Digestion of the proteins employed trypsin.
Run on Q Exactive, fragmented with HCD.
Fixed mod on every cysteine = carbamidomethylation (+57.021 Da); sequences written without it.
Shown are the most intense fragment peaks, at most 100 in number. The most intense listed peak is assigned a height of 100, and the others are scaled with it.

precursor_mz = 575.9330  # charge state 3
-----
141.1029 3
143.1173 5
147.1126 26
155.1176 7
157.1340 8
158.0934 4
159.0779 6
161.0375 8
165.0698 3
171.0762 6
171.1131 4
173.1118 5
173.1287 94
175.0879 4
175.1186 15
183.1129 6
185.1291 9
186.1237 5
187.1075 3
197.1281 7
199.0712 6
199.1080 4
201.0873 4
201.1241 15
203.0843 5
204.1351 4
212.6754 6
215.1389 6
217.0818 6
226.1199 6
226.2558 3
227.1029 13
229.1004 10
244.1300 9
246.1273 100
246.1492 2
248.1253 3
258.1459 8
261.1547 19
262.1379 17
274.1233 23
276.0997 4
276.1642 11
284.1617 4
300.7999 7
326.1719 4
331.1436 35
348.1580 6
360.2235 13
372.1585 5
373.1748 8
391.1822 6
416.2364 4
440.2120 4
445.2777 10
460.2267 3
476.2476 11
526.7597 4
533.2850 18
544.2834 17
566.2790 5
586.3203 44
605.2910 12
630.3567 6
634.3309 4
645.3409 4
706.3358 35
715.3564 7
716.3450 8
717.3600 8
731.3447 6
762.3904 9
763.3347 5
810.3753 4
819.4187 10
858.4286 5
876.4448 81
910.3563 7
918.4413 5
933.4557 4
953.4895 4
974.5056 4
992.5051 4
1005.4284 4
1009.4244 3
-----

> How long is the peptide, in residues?
15 residues in total.

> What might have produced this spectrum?
SIM[+15.9949]M[+15.9949]DGKDVMPEVNK
ID confidence: very high

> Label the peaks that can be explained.
147.1126  y1
261.1547  y2
360.2235  y3
586.3203  y5
717.3600  y6
763.3347  y13++
201.1241  b2
348.1580  b3
910.3563  b8
1009.4244  b9
244.1300  y2-NH3
183.1129  b2-H2O
284.1617  b3-CH4SO
173.1287  a2
326.1719  internal PEV
440.2120  internal PEVN

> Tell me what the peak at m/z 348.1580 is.
Peak at m/z 348.1580, assigned b3: the first 3 residues (SIM), charge 1+.

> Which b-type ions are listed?
b2, b3, b8 and b9.